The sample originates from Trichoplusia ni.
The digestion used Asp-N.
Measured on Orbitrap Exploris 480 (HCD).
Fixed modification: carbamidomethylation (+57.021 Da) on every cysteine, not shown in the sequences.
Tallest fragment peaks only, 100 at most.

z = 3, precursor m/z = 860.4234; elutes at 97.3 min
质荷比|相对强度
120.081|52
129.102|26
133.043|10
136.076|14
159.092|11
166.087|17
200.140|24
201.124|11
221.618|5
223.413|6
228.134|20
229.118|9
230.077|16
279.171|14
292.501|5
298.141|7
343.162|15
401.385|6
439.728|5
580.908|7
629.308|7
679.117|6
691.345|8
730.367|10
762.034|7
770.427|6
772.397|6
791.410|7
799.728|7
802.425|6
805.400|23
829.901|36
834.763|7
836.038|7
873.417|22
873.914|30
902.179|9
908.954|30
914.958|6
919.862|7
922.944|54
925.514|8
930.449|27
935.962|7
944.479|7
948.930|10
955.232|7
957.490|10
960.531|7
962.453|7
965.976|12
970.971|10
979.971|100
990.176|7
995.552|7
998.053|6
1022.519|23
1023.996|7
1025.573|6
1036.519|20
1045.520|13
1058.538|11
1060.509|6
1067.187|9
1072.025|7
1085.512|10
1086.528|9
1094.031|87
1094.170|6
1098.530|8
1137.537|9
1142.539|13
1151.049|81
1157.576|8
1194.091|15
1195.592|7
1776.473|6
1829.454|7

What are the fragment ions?
166.087 y(1)
279.171 y(2)
930.449 b(8)
829.901 b(15)(2+)
873.417 b(16)(2+)
922.944 b(17)(2+)
979.971 b(18)(2+)
1036.519 b(19)(2+)
1094.031 b(20)(2+)
1151.049 b(21)(2+)
970.971 b(18)-H2O(2+)
1085.512 b(20)-NH3(2+)
1142.539 b(21)-NH3(2+)
200.140 int(NL-CO)
201.124 int(LS)
228.134 int(NL)
229.118 int(LD)
230.077 int(DN)
343.162 int(NLD)
120.081 immonium F
133.043 immonium C(cam)
873.914 b(16)(2+) iso1

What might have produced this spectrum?
DQLRGLSCPSSTRAESVNLDNLF, confident

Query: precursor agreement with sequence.
Compared with the calculated m/z (860.4221), the error amounts to +1.5 ppm.

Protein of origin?
LOW QUALITY PROTEIN: myosin-I heavy chain-like (LOC113506694, A0A7E5WYR6), residues 802 to 824.

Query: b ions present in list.
b8, b15, b16, b17, b18, b19, b20 and b21.